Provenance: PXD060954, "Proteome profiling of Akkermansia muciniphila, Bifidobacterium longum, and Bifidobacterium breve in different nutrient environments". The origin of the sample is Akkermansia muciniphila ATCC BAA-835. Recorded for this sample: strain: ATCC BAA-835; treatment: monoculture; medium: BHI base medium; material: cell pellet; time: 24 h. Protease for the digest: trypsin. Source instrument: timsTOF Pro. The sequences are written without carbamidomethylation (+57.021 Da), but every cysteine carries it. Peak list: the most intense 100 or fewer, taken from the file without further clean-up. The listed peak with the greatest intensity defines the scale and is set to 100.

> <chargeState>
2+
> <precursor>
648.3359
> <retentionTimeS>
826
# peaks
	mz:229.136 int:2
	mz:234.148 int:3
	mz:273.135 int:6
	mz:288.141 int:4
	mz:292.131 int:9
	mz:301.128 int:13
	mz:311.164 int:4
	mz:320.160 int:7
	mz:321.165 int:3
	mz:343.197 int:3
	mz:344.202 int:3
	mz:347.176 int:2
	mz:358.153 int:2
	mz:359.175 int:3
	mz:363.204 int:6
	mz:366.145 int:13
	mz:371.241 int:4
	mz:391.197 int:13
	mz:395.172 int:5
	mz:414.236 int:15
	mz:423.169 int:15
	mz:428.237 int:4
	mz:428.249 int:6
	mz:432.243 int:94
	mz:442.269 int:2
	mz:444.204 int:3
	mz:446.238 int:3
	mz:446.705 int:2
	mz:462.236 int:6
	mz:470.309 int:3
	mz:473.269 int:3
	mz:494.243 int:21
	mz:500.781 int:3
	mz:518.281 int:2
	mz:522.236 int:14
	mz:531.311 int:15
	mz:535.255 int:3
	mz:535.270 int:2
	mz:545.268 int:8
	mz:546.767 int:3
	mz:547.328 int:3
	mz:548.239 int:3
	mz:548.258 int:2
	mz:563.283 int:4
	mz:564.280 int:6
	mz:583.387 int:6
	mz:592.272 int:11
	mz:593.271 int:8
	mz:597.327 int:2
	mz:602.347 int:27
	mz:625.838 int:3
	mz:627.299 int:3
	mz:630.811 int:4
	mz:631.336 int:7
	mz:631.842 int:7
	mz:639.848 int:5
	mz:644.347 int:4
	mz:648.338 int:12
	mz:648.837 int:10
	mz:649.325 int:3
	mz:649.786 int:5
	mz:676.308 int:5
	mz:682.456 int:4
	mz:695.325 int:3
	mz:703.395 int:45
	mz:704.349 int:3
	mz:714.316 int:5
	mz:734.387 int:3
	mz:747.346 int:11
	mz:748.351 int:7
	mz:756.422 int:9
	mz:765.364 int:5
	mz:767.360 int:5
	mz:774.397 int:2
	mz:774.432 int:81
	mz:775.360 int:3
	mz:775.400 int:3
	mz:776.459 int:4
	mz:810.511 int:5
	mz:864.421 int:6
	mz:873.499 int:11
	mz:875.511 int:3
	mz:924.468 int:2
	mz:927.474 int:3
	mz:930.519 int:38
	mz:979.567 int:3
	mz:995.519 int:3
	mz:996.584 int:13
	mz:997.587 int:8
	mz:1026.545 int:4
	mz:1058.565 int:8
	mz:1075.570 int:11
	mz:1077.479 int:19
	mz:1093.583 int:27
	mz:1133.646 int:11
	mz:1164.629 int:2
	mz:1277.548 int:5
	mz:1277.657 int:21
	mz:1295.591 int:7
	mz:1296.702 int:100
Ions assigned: 432.243: y4; 531.311: y5; 602.347: y6; 703.395: y7; 774.432: y8; 873.499: y9; 930.519: y10; 1093.583: y11; 1164.629: y12; 366.145: b3; 423.169: b4; 522.236: b5; 864.421: b9; 414.236: y4-H2O; 343.197: y7-H2O 2+; 756.422: y8-H2O; 428.249: y9-H2O 2+; 1075.570: y11-H2O; 676.308: b7-H2O; 747.346: b8-H2O; 395.172: a4; 494.243: a5; 648.338: p 2+; 320.160: internal-YGV; 391.197: internal-AYGV; 648.837: p 2+ 13C; 748.351: b8-H2O 13C
Candidates:
1. MAYGVATAVPTSK (prob. 0.99)
PTMs: none
Chemical formula: C57H94N14O18S
Monoisotopic mass: 1294.6591 Da
Bonds covered: 9 of 12
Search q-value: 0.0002
Source protein: Aminotransferase (Amuc_1771, B2UMN3)
Residues: 136-148
Organism: Akkermansia muciniphila